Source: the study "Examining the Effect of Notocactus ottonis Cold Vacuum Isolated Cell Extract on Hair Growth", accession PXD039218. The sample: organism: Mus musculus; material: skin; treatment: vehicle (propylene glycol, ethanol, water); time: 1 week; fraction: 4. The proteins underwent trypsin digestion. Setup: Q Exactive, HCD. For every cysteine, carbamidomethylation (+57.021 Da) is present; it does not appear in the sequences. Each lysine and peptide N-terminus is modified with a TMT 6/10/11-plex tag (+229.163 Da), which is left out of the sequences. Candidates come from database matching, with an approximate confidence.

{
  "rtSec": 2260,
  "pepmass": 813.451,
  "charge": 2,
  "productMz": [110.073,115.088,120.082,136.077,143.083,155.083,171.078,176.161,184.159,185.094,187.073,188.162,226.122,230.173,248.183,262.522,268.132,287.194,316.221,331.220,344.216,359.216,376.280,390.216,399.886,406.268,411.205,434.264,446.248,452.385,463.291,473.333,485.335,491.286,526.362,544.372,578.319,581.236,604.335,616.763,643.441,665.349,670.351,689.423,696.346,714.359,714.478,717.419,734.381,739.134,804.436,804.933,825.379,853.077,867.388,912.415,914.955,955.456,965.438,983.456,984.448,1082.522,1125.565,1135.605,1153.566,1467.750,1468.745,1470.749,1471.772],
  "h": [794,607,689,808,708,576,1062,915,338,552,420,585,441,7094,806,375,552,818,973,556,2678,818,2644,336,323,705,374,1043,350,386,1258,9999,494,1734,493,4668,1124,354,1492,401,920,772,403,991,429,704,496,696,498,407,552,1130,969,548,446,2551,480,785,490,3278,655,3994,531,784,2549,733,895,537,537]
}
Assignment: NFSSCSAVAPK [99%]
Mods: only the fixed ones
Chemical formula: C65[13C]8H118N16[15N]2O21S
Theoretical neutral mass: 1624.8649 Da
Intensity explained: 66%
Backbone bonds with an ion: 10 of 10
Neutral mass: 1624.887 Da
Residues the ladder does not order: none
Peak identities: 376.280 -> y1, 473.333 -> y2, 544.372 -> y3, 643.441 -> y4, 714.478 -> y5, 1135.605 -> y9, 344.216 -> b1, 491.286 -> b2, 578.319 -> b3, 665.349 -> b4, 825.379 -> b5, 912.415 -> b6, 983.456 -> b7, 1082.522 -> b8, 1153.566 -> b9, 526.362 -> y3-H2O, 965.438 -> b7-H2O, 316.221 -> a1, 463.291 -> a2, 955.456 -> a7, 1125.565 -> a9, 804.436 -> p-H2O++, 804.933 -> p-NH3++, 120.082 -> F immonium, 230.173 -> tag ion